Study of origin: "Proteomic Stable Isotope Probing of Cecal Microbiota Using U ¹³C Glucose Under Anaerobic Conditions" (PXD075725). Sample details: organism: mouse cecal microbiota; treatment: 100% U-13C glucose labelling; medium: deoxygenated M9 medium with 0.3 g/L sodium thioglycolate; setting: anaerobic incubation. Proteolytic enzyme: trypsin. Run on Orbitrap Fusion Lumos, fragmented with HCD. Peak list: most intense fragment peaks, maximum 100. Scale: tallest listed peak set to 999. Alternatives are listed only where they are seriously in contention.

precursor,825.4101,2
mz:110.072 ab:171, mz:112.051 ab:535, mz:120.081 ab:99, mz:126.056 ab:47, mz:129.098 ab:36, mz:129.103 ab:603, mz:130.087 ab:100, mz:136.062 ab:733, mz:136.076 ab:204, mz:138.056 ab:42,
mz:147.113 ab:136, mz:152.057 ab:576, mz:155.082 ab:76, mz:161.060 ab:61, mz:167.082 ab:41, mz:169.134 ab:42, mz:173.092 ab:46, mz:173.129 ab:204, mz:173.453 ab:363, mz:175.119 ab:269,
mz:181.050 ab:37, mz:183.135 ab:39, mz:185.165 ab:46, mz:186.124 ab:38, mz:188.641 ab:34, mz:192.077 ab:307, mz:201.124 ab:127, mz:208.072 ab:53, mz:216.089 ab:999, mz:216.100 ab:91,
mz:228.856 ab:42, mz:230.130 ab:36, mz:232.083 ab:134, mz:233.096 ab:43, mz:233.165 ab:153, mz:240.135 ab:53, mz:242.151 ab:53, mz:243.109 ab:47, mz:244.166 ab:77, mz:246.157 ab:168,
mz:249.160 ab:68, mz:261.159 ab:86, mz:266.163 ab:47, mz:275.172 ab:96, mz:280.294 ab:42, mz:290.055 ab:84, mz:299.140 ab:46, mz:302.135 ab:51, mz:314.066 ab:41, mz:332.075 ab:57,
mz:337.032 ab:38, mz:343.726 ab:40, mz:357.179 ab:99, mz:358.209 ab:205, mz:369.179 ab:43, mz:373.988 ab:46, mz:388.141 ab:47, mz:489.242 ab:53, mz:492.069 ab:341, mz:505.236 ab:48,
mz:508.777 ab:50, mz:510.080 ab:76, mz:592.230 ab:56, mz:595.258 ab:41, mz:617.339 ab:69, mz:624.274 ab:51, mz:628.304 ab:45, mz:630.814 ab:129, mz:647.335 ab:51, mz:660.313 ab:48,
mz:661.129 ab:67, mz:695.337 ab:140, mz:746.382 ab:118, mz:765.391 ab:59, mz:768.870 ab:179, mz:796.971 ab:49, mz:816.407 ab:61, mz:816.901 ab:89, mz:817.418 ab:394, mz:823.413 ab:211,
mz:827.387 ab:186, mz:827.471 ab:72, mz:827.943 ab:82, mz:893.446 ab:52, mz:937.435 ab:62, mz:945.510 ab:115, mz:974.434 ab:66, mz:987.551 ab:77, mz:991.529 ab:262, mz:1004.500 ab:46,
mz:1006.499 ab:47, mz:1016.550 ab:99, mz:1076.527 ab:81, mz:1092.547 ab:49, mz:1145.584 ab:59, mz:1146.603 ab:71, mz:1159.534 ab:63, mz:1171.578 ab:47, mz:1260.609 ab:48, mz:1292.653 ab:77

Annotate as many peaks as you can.
m/z 817.418: y7
m/z 175.119: y1
m/z 768.870: y13^2
m/z 246.157: y2
m/z 233.165: a2
m/z 695.337: y12^2
m/z 630.814: y11^2
m/z 746.382: y6
m/z 945.510: y8
m/z 1016.550: y9
m/z 120.081: imm. F
m/z 816.901: precursor-NH3^2
m/z 261.159: b2
m/z 617.339: y5
m/z 816.407: precursor-H2O^2
m/z 1145.584: y10
m/z 489.242: y4
m/z 508.777: y9^2
m/z 505.236: b4
m/z 1260.609: y11

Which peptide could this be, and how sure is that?
- IFEDEAKAEKNEAR 99%

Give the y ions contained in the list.
y1, y2, y4, y5, y6, y7, y8, y9, y10, y11, y12 and y13.

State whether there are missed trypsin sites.
2 missed: after K7 and K10.

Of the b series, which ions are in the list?
b2 and b4.